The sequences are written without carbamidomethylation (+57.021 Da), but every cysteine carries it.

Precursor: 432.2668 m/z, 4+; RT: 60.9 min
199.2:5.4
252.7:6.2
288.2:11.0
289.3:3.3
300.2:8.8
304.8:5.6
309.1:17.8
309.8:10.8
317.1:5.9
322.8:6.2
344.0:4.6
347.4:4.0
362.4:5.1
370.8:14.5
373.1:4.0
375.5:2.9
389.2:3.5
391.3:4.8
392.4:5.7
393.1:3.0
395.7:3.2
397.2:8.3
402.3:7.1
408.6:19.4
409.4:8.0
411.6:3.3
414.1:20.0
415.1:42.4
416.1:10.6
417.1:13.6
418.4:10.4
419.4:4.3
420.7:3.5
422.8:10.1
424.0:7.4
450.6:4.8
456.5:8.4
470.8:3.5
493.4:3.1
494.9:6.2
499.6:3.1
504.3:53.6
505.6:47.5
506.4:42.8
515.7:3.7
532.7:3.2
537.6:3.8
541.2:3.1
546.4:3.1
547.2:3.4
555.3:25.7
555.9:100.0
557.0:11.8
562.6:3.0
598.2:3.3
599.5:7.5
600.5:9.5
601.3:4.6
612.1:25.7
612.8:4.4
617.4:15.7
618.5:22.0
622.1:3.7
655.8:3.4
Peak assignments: [(288.2, "y2 +LR"), (417.1, "y3 +E"), (504.3, "y4 +S"), (617.4, "y5 +L"), (456.5, "b8++"), (505.6, "b9++ +V"), (555.3, "b10++ +V"), (370.8, "b10+++"), (612.1, "b11++ +L"), (199.2, "a2"), (408.6, "y7++ or b11+++")]
Leading candidate: IIDKRGIDVVLSELR (99%)
Mods: none
Elemental formula: C76H136N22O23
Mass error: +13.4 ppm
Explained intensity: 33%
Bonds covered: 6 of 14
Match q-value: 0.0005

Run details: Sample conditions: organism: Azotobacter chroococcum; strain: NCIMB 8003; material: cells. Enzyme used for proteolysis: trypsin. Setup: Orbitrap Fusion, CID. Fragments were measured at unit resolution, so match them within 0.5 m/z.